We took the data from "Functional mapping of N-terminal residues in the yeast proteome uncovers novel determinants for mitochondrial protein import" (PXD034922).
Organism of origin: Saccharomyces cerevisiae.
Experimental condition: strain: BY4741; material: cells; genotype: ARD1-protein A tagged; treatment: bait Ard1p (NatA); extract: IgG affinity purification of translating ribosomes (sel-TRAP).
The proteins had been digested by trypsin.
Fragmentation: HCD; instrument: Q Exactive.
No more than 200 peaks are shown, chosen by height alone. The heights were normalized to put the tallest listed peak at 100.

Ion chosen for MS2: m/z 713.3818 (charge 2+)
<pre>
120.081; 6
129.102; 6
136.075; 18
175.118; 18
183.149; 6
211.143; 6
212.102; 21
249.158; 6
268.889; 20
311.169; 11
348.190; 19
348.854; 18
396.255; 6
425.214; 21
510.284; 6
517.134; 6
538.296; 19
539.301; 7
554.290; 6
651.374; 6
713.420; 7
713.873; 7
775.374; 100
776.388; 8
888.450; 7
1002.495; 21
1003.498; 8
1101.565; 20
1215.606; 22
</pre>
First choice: IPNVNIPGMLSDR (0.99)
Monoisotopic mass: 1424.7446 Da
Mass error: +3.1 ppm
Matched intensity: 68%
Bond coverage: 6 of 12
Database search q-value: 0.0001
From protein: Target of rapamycin complex 1 subunit KOG1 (KOG1, P38873)
Organism: Saccharomyces cerevisiae
Neutral mass: 1424.749 Da
Fragment assignments:
y1: 175.118
a2: 183.149
b2: 211.143
int(PN): 212.102
int(PNV): 311.169
int(PNVN): 425.214
b5: 538.296
b5 13C: 539.301
b6: 651.374
y7: 775.374
y8: 888.450
y9: 1002.495
y9 13C: 1003.498
y10: 1101.565
y11: 1215.606